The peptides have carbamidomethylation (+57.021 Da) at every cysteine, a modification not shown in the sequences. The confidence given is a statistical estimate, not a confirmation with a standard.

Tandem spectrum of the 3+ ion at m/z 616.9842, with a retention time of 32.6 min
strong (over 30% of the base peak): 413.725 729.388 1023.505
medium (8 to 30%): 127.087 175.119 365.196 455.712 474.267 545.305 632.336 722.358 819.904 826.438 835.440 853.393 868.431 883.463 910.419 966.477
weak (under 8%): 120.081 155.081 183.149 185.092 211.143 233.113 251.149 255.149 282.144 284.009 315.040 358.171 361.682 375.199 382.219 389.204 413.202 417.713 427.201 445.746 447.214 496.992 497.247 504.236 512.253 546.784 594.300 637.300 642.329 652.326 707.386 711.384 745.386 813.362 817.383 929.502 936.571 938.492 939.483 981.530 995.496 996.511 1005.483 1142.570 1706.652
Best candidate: LPGARPDAGMGPPSAVAER
Conf.: 99%
Other contenders: n/a
Modifications: none
Precursor mass error: -0.2 ppm
Peak identities:
175.12,y1+
375.20,y3+
474.27,y4+
545.31,y5+
632.34,y6+
729.39,y7+
365.20,y7++
826.44,y8+
413.73,y8++
883.46,y9+
1142.57,y12+
819.90,y17++
868.43,y18++
211.14,b2+
707.39,b7+
835.44,b9+
966.48,b10+
1023.51,b11+
512.25,b11++
358.17,y3-NH3+
711.38,y7-H2O+
1005.48,b11-H2O+
183.15,a2+
938.49,a10+
127.09,internal PG-CO
155.08,internal PG
185.09,internal PS
282.14,internal PPS
382.22,internal PGAR
594.30,internal PGARPD

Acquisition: The biological source of the sample is Homo sapiens. The proteins were cleaved with trypsin. Which fragmentation method? HCD.